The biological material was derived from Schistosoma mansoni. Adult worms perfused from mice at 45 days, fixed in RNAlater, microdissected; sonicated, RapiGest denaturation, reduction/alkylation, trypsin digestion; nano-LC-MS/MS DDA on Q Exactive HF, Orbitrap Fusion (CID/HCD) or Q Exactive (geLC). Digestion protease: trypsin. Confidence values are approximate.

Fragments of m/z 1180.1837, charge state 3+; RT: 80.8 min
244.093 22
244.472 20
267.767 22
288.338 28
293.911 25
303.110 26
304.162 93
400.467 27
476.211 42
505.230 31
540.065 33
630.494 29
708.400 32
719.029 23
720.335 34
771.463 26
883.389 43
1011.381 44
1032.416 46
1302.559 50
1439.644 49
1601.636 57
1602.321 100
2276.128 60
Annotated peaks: y2+ +ER at 304.162, y4+ +GD at 476.211, y6+ +LM at 720.335, y12+ at 1439.644, b2+ +NE at 244.093
Rank 1: NEVAQQYLFDASEAEAWM[Oxidation]GEQELYLMGDER (prob. 0.60)